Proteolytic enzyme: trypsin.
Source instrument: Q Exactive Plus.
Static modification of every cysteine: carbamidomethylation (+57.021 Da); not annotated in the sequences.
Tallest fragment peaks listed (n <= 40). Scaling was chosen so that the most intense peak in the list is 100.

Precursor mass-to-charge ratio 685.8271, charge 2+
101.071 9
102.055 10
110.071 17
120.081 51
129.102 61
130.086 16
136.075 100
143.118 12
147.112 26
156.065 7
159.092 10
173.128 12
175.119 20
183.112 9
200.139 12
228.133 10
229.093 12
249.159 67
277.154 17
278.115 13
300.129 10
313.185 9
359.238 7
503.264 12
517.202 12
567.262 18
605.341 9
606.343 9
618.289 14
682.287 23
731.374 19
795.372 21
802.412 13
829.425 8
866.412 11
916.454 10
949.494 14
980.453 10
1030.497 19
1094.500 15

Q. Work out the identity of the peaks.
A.
Y immonium	136.075
a(2)	249.159
y(1)-H2O	129.102
y(1)	147.112
y(5)	682.287
y(6)	795.372
y(9)-CH4SO	1030.497
y(6)-CH4SO	731.374
y(4)	567.262
b(2)	277.154
y(1)-NH3	130.086
y(9)	1094.500
y(5)-CH4SO	618.289
y(7)-CH4SO	802.412
internal-YN	278.115
internal-NN	229.093
y(4)-CH4SO	503.264
y(7)	866.412
y(8)	980.453
internal-NNA	300.129
y(8)-CH4SO	916.454

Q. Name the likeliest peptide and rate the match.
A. IYNNALDCM[+15.9949]IK
Estimated confidence: confident

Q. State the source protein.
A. Uncharacterized protein (PTTT1_LOCUS12726, A0A8J9S1X8), residues 201 to 211.

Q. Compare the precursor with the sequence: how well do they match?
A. Calculated m/z 685.8258 implies an error of +1.9 ppm.